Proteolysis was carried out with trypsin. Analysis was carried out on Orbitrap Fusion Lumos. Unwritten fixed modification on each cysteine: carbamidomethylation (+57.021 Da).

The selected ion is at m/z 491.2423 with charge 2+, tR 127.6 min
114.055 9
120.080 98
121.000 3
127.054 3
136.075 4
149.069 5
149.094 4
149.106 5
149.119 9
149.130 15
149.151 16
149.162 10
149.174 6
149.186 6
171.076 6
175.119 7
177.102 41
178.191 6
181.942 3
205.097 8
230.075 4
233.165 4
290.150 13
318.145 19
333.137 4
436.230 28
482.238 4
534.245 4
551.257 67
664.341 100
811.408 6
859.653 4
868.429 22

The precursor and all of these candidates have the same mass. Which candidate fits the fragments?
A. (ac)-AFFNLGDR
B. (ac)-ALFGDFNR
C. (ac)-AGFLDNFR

The peptide is (ac)-AGFLDNFR (C).

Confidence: almost certain, 99%
What each peak is: y5 at 664.341; Imm-F at 120.080; y4 at 551.257; int(GF-CO) at 177.102; y3 at 436.230; y7 at 868.429; b3 at 318.145; a3 at 290.150; b1 at 114.055; int(GF) at 205.097; y1 at 175.119; b2 at 171.076; y6 at 811.408; precursor-H2O^2 at 482.238; int(DN) at 230.075